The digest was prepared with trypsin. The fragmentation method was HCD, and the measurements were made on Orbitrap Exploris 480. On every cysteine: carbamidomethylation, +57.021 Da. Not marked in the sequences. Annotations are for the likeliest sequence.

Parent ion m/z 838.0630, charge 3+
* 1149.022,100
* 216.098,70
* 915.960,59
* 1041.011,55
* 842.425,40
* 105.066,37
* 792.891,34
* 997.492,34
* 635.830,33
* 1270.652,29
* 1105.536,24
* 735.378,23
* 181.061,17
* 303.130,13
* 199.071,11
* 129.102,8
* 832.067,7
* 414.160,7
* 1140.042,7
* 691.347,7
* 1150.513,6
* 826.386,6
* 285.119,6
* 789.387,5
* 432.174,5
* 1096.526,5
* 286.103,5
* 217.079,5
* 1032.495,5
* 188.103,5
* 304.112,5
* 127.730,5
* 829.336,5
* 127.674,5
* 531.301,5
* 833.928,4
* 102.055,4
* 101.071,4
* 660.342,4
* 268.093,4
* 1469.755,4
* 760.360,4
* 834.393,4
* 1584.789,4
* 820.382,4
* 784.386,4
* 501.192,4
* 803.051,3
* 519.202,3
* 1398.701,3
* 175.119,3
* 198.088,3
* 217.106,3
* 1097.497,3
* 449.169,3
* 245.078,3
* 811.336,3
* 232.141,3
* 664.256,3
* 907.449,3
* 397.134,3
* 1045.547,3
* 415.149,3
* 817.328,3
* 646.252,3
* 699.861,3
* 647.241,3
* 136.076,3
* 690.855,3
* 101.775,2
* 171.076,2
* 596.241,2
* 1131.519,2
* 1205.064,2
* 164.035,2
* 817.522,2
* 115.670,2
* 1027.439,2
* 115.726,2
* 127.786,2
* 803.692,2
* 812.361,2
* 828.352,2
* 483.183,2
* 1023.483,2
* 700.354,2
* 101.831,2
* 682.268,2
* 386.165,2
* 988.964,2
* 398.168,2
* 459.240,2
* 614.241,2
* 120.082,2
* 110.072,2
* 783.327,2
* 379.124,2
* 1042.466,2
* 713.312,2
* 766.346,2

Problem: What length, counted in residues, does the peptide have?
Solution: The peptide has 22 residues.

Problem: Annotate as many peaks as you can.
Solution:
101.07  Q immonium
102.06  E immonium
120.08  F immonium
136.08  Y immonium
175.12  y1
188.10  a2
198.09  b2-H2O
199.07  b2-NH3
216.10  b2
232.14  y2
285.12  b3-H2O
286.10  b3-NH3
303.13  b3
304.11  int(SES)
414.16  b4-H2O
415.15  b4-NH3
432.17  b4
459.24  y8++
501.19  b5-H2O
519.20  b5
531.30  y5
635.83  y11++
660.34  y6
664.26  b6-H2O
682.27  b6
690.86  y12-H2O++
691.35  y12-NH3++
699.86  y12++
735.38  y13++
789.39  y7
792.89  y14++
829.34  b7
832.07  precursor-H2O+++
842.43  y15++
907.45  y16-NH3++
915.96  y16++
997.49  y17++
1032.50  y18-NH3++
1041.01  y18++
1045.55  y9
1096.53  y19-H2O++
1105.54  y19++
1140.04  y20-H2O++
1270.65  y11
1398.70  y12
1469.76  y13
1584.79  y14

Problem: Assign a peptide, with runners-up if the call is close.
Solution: SQSESYFVDAQPQQKEEGNKGR 0.99

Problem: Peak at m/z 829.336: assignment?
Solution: Peak m/z 829.336 -> b7: the first 7 residues (SQSESYF), charge 1+.

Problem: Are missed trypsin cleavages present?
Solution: The count is 2, after K15 and K20.